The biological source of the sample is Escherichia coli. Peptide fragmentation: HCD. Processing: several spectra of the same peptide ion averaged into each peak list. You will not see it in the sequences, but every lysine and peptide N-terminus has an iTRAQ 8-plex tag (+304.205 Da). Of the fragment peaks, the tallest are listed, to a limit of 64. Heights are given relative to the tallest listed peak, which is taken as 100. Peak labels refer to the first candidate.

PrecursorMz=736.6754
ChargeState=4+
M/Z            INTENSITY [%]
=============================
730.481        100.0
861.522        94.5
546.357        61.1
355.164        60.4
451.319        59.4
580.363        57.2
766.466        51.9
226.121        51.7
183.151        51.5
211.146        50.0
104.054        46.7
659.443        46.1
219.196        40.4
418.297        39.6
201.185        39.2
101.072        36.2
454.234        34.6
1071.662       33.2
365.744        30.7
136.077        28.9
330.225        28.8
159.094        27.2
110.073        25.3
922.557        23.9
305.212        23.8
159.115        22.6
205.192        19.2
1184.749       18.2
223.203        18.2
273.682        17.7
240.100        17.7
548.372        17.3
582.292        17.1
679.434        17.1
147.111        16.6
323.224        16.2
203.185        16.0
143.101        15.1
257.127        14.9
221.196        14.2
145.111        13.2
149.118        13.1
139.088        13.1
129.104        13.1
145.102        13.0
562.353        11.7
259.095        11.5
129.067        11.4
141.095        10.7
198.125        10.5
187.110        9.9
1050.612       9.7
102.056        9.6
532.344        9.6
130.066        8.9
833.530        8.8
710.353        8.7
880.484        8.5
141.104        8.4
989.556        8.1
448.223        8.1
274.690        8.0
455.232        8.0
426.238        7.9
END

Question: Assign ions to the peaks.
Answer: 451.319 y1 | 580.363 y2 | 679.434 y3 | 766.466 y4 | 922.557 y6 | 1050.612 y7 | 880.484 y13++ | 418.297 b1 | 546.357 b2 | 659.443 b3 | 730.481 b4 | 861.522 b5 | 1071.662 b7 | 1184.749 b8 | 562.353 y2-H2O | 833.530 a5 | 159.115 int VS-CO | 183.151 int PL-CO | 187.110 int VS | 198.125 int PQ-CO | 211.146 int PL | 226.121 int PQ | 257.127 int QQ | 355.164 int PQE | 454.234 int PQEV | 582.292 int PQEVQ | 710.353 int PQEVQQ | 101.072 imm. Q | 102.056 imm. E | 104.054 imm. M | 305.212 tag ion | 455.232 int PQEV isotope

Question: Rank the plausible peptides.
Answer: LQLAMPLLPQEVQQQGVSVEK [99%]